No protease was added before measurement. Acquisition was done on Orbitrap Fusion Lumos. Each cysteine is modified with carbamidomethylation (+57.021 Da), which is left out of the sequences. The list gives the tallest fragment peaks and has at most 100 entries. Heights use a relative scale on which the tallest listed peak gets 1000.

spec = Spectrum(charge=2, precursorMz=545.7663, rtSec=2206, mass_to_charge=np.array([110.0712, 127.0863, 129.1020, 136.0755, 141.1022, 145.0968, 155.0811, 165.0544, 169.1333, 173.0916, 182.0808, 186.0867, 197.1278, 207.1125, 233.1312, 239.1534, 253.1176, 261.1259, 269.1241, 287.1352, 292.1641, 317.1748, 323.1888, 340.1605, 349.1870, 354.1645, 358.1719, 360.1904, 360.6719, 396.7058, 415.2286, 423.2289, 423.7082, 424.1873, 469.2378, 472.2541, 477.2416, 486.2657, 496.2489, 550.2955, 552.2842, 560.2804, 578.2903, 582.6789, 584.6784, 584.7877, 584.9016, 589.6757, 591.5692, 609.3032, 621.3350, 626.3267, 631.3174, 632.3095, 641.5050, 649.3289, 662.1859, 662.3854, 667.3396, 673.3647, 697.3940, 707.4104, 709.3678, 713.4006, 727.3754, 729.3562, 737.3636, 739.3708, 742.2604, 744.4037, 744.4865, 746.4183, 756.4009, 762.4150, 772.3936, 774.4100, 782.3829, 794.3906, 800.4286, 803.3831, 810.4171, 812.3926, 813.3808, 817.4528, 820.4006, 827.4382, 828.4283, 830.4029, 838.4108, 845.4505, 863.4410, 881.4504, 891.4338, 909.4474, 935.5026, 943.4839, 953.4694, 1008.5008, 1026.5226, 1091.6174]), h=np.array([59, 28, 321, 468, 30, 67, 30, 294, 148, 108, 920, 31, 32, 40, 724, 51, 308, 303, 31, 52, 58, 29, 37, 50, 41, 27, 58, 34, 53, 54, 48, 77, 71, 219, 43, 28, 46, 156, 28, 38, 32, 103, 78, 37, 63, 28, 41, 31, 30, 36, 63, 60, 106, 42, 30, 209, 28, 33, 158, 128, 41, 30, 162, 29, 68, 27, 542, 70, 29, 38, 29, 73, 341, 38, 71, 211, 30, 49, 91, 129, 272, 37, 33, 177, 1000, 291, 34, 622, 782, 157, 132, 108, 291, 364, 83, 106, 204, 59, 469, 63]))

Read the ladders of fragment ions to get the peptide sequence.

Neutral mass 1089.518 Da (precursor m/z 545.7663, 2+).

With water plus a proton (19.018) as the starting point, the y ladder from the C-terminus reads:
y1 182.0808: +163.0630 = Y
y2 253.1176: +71.0368 = A
y3 354.1645: +101.0469 = T
y? 667.3396: +313.1751 = an unassigned stretch
y? 830.4029: +163.0633 = Y
y? 943.4839: +113.0810 = L/I
Delta mass, final y ion to intact peptide (MH+): 147.04 = M(+15.99)

Beginning at a proton (1.007), read the b ions from the N-terminus:
b2 261.1259: +260.1186 = a gap that fits L/I + M(+15.99), or P + Y (order open)
b3 424.1873: +163.0614 = Y
b4 552.2842: +128.0969 = K
b5 609.3032: +57.0190 = G
b6 737.3636: +128.0604 = Q
b7 838.4108: +101.0472 = T
b8 909.4474: +71.0366 = A
The last b ion falls 163.07 short of MH+ minus water, which corresponds to Y

The matched peptide is M(+15.99)LYKGQTAY, calculated mass 1089.516 Da. Telling L from I takes more than these masses.

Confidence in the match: 99%
Annotation:
- 136.0755: immonium Y
- 145.0968: int TA-CO
- 155.0811: int TA-H2O
- 173.0916: int TA
- 182.0808: y1
- 186.0867: int GQ
- 197.1278: b2-CH4SO
- 233.1312: a2
- 253.1176: y2
- 261.1259: b2
- 269.1241: int GQT-H2O
- 287.1352: int GQT
- 292.1641: int YK
- 349.1870: int YKG
- 354.1645: y3
- 358.1719: int GQTA
- 360.1904: b3-CH4SO
- 360.6719: b6-NH3++
- 415.2286: int KGQT
- 424.1873: b3
- 477.2416: int YKGQ
- 552.2842: b4
- 609.3032: b5
- 649.3289: y6-H2O
- 667.3396: y6
- 673.3647: b6-CH4SO
- 709.3678: a6
- 737.3636: b6
- 774.4100: b7-CH4SO
- 810.4171: a7
- 812.3926: y7-H2O
- 813.3808: y7-NH3
- 820.4006: b7-H2O
- 830.4029: y7
- 838.4108: b7
- 845.4505: b8-CH4SO
- 881.4504: a8
- 891.4338: b8-H2O
- 909.4474: b8
- 943.4839: y8